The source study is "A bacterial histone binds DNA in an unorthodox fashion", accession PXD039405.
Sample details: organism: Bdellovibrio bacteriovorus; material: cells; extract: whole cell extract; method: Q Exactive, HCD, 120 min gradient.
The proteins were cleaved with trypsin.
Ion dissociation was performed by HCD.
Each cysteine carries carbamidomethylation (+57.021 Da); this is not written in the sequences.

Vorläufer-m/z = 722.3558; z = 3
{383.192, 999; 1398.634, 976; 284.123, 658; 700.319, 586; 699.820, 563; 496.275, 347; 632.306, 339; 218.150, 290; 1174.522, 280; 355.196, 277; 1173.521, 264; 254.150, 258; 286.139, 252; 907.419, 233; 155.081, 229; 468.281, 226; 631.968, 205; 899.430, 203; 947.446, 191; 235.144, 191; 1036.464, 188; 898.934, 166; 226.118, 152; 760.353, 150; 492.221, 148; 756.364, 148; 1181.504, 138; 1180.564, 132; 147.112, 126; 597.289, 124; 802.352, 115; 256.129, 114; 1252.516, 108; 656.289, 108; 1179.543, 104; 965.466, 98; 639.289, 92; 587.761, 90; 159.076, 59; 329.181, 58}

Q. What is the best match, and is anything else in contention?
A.
  ASLPGEVIPQHEFYSYEAK	99%

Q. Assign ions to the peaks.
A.
- y1, 147.112
- y2, 218.150
- y5, 597.289
- y6, 760.353
- y7, 907.419
- y8, 1036.464
- y9, 1173.521
- y11, 1398.634
- y11++, 699.820
- y12++, 756.364
- y15++, 898.934
- y16++, 947.446
- b2, 159.076
- y3-H2O, 329.181
- b3-H2O, 254.150
- b17-H2O++, 965.466
- int PGE, 284.123
- int GEV, 286.139
- int SLPG, 355.196
- int PGEV, 383.192
- int PQHE, 492.221
- int PGEVI, 496.275
- int PQHEF, 639.289
- int PQHEFY, 802.352
- y11++ isotope, 700.319
- y15++ isotope, 899.430
- y9 isotope, 1174.522

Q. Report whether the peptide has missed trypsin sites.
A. Zero missed sites.

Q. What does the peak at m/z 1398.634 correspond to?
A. The peak at m/z 1398.634 is y11: the last 11 residues (PQHEFYSYEAK), charge 1+.

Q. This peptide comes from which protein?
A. D-alanine--D-alanine ligase (ddl, Q6MQ94, Bdellovibrio bacteriovorus), residues 240 to 258.